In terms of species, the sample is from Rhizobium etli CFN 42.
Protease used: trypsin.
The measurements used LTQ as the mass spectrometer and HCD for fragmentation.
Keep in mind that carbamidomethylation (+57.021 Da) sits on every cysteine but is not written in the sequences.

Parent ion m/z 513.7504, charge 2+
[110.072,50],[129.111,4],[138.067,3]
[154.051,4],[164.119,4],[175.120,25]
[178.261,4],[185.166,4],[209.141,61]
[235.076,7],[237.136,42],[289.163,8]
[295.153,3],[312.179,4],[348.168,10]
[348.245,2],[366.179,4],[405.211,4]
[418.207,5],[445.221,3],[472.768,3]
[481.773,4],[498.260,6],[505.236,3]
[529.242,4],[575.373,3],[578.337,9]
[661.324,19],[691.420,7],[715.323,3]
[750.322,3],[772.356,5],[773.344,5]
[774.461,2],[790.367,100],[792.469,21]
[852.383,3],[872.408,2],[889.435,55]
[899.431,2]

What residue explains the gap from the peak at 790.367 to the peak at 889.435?
Taking the difference yields 99.068, in agreement with valine (V), residue mass 99.068.

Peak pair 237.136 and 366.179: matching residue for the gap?
Measured gap 129.043 versus residue mass 129.043: a match to glutamate (E).

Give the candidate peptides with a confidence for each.
HVEYWHR
Confidence in the match: 99%

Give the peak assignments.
[(175.120, "y1"), (312.179, "y2"), (498.260, "y3"), (661.324, "y4"), (790.367, "y5"), (889.435, "y6"), (445.221, "y6^2"), (237.136, "b2"), (366.179, "b3"), (529.242, "b4"), (715.323, "b5"), (852.383, "b6"), (295.153, "y2-17"), (772.356, "y5-18"), (773.344, "y5-17"), (872.408, "y6-17"), (348.168, "b3-18"), (209.141, "a2"), (505.236, "p-17^2"), (110.072, "imm H")]

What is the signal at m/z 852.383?
That peak, m/z 852.383, is b6: the first 6 residues (HVEYWH), charge 1+.

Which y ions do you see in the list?
y1, y2, y3, y4, y5 and y6.